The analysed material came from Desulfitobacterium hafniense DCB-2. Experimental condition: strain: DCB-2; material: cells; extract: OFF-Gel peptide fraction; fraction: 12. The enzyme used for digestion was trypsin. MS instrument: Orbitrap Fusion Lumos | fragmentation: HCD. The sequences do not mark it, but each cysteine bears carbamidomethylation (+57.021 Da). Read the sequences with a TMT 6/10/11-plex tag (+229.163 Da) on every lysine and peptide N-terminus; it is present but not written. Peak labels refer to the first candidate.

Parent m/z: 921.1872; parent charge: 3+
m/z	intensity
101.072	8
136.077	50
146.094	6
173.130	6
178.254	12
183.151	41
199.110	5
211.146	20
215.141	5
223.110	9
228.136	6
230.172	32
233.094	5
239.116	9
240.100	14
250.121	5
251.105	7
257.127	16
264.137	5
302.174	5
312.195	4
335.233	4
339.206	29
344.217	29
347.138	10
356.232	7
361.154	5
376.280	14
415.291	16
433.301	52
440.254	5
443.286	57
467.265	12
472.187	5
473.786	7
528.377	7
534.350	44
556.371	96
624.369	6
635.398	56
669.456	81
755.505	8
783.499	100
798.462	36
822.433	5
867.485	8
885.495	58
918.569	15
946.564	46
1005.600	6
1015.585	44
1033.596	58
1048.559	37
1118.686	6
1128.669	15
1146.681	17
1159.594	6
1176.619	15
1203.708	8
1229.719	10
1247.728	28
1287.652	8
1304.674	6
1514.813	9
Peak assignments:
376.280,y1
433.301,y2
534.350,y3
635.398,y4
798.462,y5
885.495,y6
1048.559,y7
1176.619,y8
1304.674,y9
1514.813,y11
344.217,b1
443.286,b2
556.371,b3
669.456,b4
783.499,b5
946.564,b6
1033.596,b7
1146.681,b8
1247.728,b9
867.485,y6-H2O
1159.594,y8-NH3
1287.652,y9-NH3
1015.585,b7-H2O
1128.669,b8-H2O
1229.719,b9-H2O
415.291,a2
528.377,a3
755.505,a5
918.569,a6
1005.600,a7
1118.686,a8
183.151,internal PI-CO
199.110,internal TP
211.146,internal PI
215.141,internal IT
223.110,internal YS-CO
228.136,internal LN
233.094,internal YS-H2O
251.105,internal YS
257.127,internal QQ
302.174,internal SIT
312.195,internal ITP
339.206,internal PIQ
440.254,internal TPIQ
467.265,internal PIQQ
101.072,imm. Q
136.077,imm. Y
230.172,intact tag
Peptide: NVLLNYSITPIQQYSYTTGK
Estimated confidence: 0.99
Modified residues: only the fixed ones; Molecular formula: C121[13C]8H203N27[15N]2O37; Intensity explained: 92%; Bond coverage: 18 of 19; Protein: HTH OST-type domain-containing protein (Dhaf_2652, B8FW66); Location: 53-72; Organism: Desulfitobacterium hafniense; Residues whose order the peaks leave open: P10-I11